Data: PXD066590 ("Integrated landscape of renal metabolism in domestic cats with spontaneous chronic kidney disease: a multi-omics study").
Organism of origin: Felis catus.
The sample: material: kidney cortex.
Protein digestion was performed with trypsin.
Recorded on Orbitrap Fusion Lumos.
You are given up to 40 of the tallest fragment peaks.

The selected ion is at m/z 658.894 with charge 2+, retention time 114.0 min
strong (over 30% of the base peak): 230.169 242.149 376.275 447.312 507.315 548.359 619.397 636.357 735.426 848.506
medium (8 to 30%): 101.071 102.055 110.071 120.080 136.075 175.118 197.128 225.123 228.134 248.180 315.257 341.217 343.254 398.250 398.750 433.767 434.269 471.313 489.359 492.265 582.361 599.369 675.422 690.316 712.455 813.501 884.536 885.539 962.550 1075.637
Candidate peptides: {"LQLNLVEMK(+229.16)": "confident"}
Modified residues: a TMT 6/10/11-plex tag on K9
Intensity explained: 55%
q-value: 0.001
Protein match: Dimethylargininase (DDAH1, A0ABI7YPM5)
Position in protein: 112-120
Taxon: Felis catus
Precursor neutral mass: 1315.773 Da
Residues whose order the peaks leave open: L1-Q2
Fragment matches:
101.071	imm(Q)
102.055	imm(E)
225.123	b2-NH3
228.134	internal LN
230.169	tag ion
242.149	b2
341.217	internal LNL
376.275	y1
507.315	y2
582.361	b5
636.357	y3
735.426	y4
848.506	y5
962.550	y6
1075.637	y7